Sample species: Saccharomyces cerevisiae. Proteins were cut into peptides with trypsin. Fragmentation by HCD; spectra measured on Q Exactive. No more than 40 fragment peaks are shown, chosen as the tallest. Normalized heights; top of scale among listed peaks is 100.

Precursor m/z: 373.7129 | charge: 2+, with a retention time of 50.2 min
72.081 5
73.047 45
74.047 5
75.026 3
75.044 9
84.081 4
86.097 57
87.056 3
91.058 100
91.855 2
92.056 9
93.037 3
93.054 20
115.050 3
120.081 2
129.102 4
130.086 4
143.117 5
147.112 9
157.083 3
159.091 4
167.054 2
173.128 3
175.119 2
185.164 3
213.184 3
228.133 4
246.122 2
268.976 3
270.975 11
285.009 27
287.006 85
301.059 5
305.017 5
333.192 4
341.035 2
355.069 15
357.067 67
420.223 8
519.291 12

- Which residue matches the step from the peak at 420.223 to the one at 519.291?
  That is a gap of 99.068, so it matches valine (V) (residue mass 99.068).

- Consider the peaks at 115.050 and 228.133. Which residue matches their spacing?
  With a residue mass of 113.084, leucine or isoleucine (L/I) matches the gap of 113.083.

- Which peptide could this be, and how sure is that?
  {"GGIVSWK": "confident, 98%"}

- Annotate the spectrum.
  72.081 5 immonium V
73.047 45 ?
74.047 5 ?
75.026 3 ?
75.044 9 ?
84.081 4 immonium K-NH3
86.097 57 immonium L/I
87.056 3 a2
91.058 100 ?
91.855 2 ?
92.056 9 ?
93.037 3 ?
93.054 20 ?
115.050 3 b2
120.081 2 ?
129.102 4 y1-H2O
130.086 4 y1-NH3
143.117 5 ?
147.112 9 y1
157.083 3 ?
159.091 4 immonium W
167.054 2 ?
173.128 3 ?
175.119 2 ?
185.164 3 ?
213.184 3 ?
228.133 4 b3
246.122 2 ?
268.976 3 ?
270.975 11 ?
285.009 27 ?
287.006 85 ?
301.059 5 ?
305.017 5 ?
333.192 4 y2
341.035 2 ?
355.069 15 ?
357.067 67 ?
420.223 8 y3
519.291 12 y4

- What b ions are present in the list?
  b2 and b3.

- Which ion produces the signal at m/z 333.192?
  At m/z 333.192: y2, corresponding to the last 2 residues (WK), charge 1+.

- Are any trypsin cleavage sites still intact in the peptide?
  No missed sites.

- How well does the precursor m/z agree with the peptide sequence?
  Referenced to the computed m/z of 373.7134, the error is -1.4 ppm.